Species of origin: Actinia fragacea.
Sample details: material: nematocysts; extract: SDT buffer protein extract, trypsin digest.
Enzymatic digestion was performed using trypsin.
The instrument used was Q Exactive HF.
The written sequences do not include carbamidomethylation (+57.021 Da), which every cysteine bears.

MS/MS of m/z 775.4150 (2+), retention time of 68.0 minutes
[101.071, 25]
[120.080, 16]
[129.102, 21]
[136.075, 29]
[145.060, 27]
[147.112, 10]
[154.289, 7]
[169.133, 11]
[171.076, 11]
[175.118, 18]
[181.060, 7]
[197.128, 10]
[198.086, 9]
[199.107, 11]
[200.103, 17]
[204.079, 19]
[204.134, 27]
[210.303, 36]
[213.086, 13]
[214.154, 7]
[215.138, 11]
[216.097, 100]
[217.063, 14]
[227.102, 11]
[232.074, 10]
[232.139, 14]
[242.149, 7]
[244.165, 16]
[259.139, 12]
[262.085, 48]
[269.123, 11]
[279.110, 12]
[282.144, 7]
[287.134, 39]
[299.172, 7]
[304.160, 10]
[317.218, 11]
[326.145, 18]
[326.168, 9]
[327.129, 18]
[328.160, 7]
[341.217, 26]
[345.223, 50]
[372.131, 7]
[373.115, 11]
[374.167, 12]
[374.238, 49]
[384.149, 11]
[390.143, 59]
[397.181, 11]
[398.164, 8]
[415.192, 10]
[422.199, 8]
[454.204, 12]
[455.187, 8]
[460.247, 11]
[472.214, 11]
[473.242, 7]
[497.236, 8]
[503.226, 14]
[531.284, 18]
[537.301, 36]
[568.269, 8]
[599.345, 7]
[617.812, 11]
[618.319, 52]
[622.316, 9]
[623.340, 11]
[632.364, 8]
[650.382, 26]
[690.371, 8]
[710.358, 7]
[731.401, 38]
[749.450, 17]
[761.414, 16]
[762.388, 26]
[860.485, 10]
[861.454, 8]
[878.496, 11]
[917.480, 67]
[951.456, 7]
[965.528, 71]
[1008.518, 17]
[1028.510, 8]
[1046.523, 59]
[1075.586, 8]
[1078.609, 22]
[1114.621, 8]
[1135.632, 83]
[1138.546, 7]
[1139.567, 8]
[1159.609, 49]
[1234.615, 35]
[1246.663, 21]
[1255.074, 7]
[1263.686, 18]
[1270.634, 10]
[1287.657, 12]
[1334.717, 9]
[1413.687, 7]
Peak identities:
y1 +K 147.112
y2 +G 204.134
y3 +L 317.218
y4 +G 374.238
y5 +Y 537.301
y6 +L 650.382
y7 +V 749.450
y8 +E 878.496
y9 +S 965.528
y10 +I 1078.609
y11 +G 1135.632
y12 +Q 1263.686
y13 +A 1334.717
b2 +SG 145.060
b3 +A 216.097
b4 +A 287.134
b5 +Q 415.192
b6 +G 472.214
y1-H2O 129.102
y8-H2O 860.485
y12-NH3 1246.663
y12-H2O^2 623.340
b3-H2O 198.086
b4-H2O 269.123
b5-H2O 397.181
b5-NH3 398.164
b6-H2O 454.204
b6-NH3 455.187
b7-NH3 568.269
a4 259.139
internal GAA 200.103
internal QGI 299.172
internal GAAQ 328.160
imm(Q) 101.071
imm(Y) 136.075
Putative peptide: SGAAQGISEVLYGLGK [confident]
PTMs: none; Formula: C68H112N18O23; Calculated mass: 1548.8148 Da; Mass error: +0.4 ppm; Source protein: EIF-2-alpha kinase activator GCN1-like (LOC116287287, A0A6P8H2I4); Residues: 1718-1733; Neutral mass: 1548.815 Da; Order not fixed by the main ion series: S1-G2